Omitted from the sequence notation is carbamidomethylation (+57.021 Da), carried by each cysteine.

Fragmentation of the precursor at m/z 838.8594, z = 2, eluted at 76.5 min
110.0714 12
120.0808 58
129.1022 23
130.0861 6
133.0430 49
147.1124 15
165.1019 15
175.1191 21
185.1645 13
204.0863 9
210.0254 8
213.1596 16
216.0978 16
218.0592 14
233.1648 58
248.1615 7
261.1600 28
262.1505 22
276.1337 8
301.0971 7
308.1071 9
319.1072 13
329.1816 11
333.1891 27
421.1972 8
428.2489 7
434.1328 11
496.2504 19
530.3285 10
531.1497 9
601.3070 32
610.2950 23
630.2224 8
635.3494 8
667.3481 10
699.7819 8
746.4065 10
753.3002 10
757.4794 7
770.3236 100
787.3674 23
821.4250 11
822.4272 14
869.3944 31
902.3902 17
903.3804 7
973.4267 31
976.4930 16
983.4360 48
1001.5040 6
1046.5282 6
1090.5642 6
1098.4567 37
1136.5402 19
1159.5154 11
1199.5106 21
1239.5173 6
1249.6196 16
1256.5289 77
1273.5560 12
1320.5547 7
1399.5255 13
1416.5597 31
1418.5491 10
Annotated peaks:
175.1191	y1 +R
262.1505	y2 +S
333.1891	y3 +A
496.2504	y4 +Y
610.2950	y5 +N
770.3236	y6 +C
869.3944	y7 +V
983.4360	y8 +N
1098.4567	y9 +D
1199.5106	y10 +T
1256.5289	y11 +G
1416.5597	y12 +C
261.1600	b2 +LF
753.3002	y6-17
1239.5173	y11-17
1399.5255	y12-17
699.7819	y12-18(2+)
233.1648	a2
218.0592	int CG
301.0971	int CGT-18
308.1071	int FC
319.1072	int CGT
434.1328	int CGTD
120.0808	imm F
133.0430	imm C(cam)
Top candidate: LFCGTDNVCNYASR (secure, 99%)
PTMs: only the fixed ones
Calculated monoisotopic mass: 1675.7083 Da
Error: -2.4 ppm
From protein: Collagen IV NC1 domain-containing protein (DPMN_136098, A0A9D4G366)
Residues: 1339-1352

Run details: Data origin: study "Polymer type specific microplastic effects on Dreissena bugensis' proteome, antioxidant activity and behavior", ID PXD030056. The sample analysed here came from Dreissena rostriformis bugensis. Sample details: material: digestive gland. The digest was prepared with trypsin. Run on Q Exactive HF-X.